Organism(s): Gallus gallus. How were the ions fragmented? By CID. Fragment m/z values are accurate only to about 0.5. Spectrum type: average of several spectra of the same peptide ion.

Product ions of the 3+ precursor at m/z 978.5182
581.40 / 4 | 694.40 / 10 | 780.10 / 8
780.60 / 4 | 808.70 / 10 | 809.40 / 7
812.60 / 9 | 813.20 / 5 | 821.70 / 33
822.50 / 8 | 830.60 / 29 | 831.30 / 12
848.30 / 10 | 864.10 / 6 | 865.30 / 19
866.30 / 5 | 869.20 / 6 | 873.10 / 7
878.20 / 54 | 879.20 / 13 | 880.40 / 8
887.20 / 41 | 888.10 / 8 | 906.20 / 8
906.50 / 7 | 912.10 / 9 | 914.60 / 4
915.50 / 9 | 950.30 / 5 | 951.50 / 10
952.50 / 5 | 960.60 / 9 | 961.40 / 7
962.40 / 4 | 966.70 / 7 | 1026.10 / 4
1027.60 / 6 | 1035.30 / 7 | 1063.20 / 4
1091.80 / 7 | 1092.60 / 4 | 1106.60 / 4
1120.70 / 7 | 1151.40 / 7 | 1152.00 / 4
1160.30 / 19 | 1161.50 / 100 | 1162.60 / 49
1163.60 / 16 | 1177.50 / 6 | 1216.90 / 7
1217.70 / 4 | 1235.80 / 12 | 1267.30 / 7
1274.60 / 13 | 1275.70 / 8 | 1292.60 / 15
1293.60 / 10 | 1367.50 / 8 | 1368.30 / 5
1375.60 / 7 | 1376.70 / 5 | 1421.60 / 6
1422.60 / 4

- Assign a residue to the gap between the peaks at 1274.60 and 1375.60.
  For a gap of 101.00, the match is threonine (T), with residue mass 101.05.

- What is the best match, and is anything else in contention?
  TVSLTLHLLQADEHTLPIAADLMTSSR (almost certain)

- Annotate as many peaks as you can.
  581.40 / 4 none | 694.40 / 10 y(6)+ | 780.10 / 8 none
780.60 / 4 none | 808.70 / 10 none | 809.40 / 7 y(7)+
812.60 / 9 none | 813.20 / 5 none | 821.70 / 33 y(15)++
822.50 / 8 none | 830.60 / 29 b(15)++ | 831.30 / 12 none
848.30 / 10 none | 864.10 / 6 none | 865.30 / 19 b(8)+
866.30 / 5 b(8)+ isotope | 869.20 / 6 none | 873.10 / 7 none
878.20 / 54 none | 879.20 / 13 none | 880.40 / 8 none
887.20 / 41 b(16)++ | 888.10 / 8 none | 906.20 / 8 none
906.50 / 7 none | 912.10 / 9 y(25)+++ | 914.60 / 4 none
915.50 / 9 none | 950.30 / 5 none | 951.50 / 10 y(9)+
952.50 / 5 y(9)+ isotope | 960.60 / 9 b(9)-H2O+ | 961.40 / 7 none
962.40 / 4 none | 966.70 / 7 none | 1026.10 / 4 none
1027.60 / 6 b(19)++ | 1035.30 / 7 none | 1063.20 / 4 b(20)++
1091.80 / 7 none | 1092.60 / 4 none | 1106.60 / 4 b(10)+
1120.70 / 7 b(21)++ | 1151.40 / 7 none | 1152.00 / 4 none
1160.30 / 19 y(21)++ | 1161.50 / 100 y(11)+ | 1162.60 / 49 y(11)+ isotope
1163.60 / 16 none | 1177.50 / 6 none | 1216.90 / 7 none
1217.70 / 4 none | 1235.80 / 12 none | 1267.30 / 7 y(23)++
1274.60 / 13 y(12)+ | 1275.70 / 8 none | 1292.60 / 15 b(12)+
1293.60 / 10 b(12)+ isotope | 1367.50 / 8 none | 1368.30 / 5 none
1375.60 / 7 y(13)+ | 1376.70 / 5 y(13)+ isotope | 1421.60 / 6 b(13)+
1422.60 / 4 b(13)+ isotope

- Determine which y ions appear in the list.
  y6, y7, y9, y11, y12, y13, y15, y21, y23 and y25.

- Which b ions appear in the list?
  b8, b10, b12, b13, b15, b16, b19, b20 and b21.

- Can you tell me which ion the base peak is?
  It is y(11)+ at m/z 1161.50: the last 11 residues (PIAADLMTSSR), charge 1+.

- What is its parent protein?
  Vitellogenin-2 (VTG2, P02845), residues 398 to 424.